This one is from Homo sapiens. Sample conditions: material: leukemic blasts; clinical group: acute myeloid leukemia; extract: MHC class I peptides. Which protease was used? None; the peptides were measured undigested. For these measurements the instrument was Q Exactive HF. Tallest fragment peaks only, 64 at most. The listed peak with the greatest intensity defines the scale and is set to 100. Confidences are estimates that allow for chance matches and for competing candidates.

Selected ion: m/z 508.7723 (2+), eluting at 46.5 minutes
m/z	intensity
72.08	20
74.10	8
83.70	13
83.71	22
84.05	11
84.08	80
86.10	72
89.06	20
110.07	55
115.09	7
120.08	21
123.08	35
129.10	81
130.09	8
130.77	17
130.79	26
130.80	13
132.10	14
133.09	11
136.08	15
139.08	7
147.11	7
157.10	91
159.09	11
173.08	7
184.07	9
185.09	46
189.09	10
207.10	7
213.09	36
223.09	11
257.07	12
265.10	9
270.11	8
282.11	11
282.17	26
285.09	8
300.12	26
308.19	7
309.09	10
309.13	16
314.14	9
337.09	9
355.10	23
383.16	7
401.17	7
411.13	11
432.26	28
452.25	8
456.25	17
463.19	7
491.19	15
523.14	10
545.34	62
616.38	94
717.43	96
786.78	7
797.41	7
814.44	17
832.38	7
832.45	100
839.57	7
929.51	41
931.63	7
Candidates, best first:
1. SPDTAIRSGL - very high, 99%
Modified residues: none | Theoretical neutral mass: 1015.5298 Da | Intensity explained: 51% | From protein: Sister chromatid cohesion protein PDS5 homolog A (PDS5A, Q29RF7) | Residues the ladder does not order: R7-G9
Peak labels: {"86.10": "immonium L/I", "132.10": "y1", "157.10": "a2", "185.09": "b2", "213.09": "internal-PD", "282.11": "b3-H2O", "300.12": "b3", "314.14": "internal-PDT", "383.16": "b4-H2O", "401.17": "b4", "432.26": "y4", "456.25": "y9-H2O 2+", "545.34": "y5", "616.38": "y6", "717.43": "y7", "814.44": "y8-H2O", "832.45": "y8", "929.51": "y9"}